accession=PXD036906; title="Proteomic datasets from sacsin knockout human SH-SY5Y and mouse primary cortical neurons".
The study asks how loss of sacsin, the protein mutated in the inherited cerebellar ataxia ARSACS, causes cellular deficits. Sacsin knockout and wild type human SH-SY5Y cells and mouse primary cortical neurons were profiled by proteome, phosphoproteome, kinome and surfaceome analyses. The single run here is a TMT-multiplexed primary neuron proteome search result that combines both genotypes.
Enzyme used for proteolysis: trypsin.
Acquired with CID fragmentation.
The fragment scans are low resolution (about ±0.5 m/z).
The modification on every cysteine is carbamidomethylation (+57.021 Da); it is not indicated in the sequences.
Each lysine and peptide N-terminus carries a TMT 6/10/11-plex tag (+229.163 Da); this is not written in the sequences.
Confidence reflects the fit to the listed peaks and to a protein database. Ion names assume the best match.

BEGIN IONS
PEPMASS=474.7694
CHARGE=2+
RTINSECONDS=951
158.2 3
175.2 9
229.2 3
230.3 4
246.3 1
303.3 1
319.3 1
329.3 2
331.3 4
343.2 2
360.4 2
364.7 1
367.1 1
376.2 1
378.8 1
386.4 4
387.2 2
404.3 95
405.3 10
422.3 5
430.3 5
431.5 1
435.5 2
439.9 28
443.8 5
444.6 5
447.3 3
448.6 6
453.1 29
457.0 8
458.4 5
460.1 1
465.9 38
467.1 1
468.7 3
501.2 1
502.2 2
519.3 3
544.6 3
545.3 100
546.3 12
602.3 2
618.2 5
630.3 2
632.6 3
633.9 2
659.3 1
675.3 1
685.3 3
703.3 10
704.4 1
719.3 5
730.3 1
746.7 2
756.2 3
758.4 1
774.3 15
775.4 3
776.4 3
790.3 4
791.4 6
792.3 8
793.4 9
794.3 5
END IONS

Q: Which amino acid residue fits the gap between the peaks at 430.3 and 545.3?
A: For a gap of 115.0, the match is aspartate (D), with residue mass 115.0.

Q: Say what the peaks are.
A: 175.2 is y1 | 404.3 is y4 | 519.3 is y5 | 618.2 is y6 | 331.3 is b1 | 430.3 is b2 | 545.3 is b3 | 602.3 is b4 | 703.3 is b5 | 774.3 is b6 | 158.2 is y1-NH3 | 685.3 is b5-H2O | 465.9 is precursor-H2O^2 | 405.3 is y4 iso1 | 431.5 is b2 iso1 | 546.3 is b3 iso1 | 704.4 is b5 iso1 | 775.4 is b6 iso1

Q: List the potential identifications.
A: TVDGTAR
Estimated confidence: near certain
Runners-up: none close

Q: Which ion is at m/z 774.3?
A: m/z 774.3 corresponds to b6, i.e. the first 6 residues (TVDGTA), charge 1+.

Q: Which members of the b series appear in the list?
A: b1, b2, b3, b4, b5 and b6.

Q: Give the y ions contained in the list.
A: y1, y4, y5 and y6.